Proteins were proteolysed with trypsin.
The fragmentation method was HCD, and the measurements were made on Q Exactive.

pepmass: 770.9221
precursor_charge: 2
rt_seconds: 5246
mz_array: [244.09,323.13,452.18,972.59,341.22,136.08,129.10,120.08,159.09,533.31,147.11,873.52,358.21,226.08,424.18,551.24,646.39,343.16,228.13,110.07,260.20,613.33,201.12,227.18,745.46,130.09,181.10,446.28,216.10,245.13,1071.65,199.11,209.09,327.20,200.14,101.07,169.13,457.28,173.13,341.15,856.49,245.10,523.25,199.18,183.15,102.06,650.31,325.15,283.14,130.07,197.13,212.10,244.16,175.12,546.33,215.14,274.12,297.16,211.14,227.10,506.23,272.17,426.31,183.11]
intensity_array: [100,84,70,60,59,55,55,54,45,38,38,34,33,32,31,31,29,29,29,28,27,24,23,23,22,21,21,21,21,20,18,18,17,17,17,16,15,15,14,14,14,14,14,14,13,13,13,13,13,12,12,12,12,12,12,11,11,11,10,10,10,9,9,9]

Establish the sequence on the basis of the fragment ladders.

A precursor at m/z 770.9221 with charge 2+ means a neutral mass of 1539.830 Da.

y ions, from the C-terminus, starting at water plus a proton (19.018):
y1 147.11: +128.09 = K
y2 260.20: +113.09 = L/I
y3 446.28: +186.08 = W
y4 533.31: +87.03 = S
y5 646.39: +113.08 = L/I
y6 745.46: +99.07 = V
y7 873.52: +128.06 = Q
y8 972.59: +99.07 = V
y9 1071.65: +99.06 = V
Taking the last y ion from MH+ leaves 469.19 = a gap that this step does not resolve

b ladder, starting at 1.007 for a proton, read from the N-terminus:
b2 227.10: +226.09 = a gap, perhaps E + P
b3 341.15: +114.05 = N

From b 341.15, y 1071.65 and the neutral mass: 129.04 = E

The steps fix [226.09 Da]NEVVQVLSWLK, where a mass stands for residues that they leave open. Leu and Ile weigh the same, so both are written L.

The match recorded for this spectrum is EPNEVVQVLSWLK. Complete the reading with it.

EP weighs 226.095, for the gap of 226.09.
Peptide mass: 1539.830 Da (calculated).

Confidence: very high, 99%
Ions assigned:
  101.07 imm. Q
  102.06 a1
  129.10 y1-H2O
  130.09 y1-NH3
  147.11 y1
  159.09 imm. W
  199.11 a2
  209.09 b2-H2O
  227.10 b2
  260.20 y2
  323.13 b3-H2O
  325.15 internal NEV-H2O
  327.20 internal VVQ
  341.15 b3
  341.22 internal QVL
  343.16 internal NEV
  446.28 y3
  452.18 b4-H2O
  533.31 y4
  551.24 b5-H2O
  646.39 y5
  650.31 b6-H2O
  745.46 y6
  856.49 y7-NH3
  873.52 y7
  972.59 y8
  1071.65 y9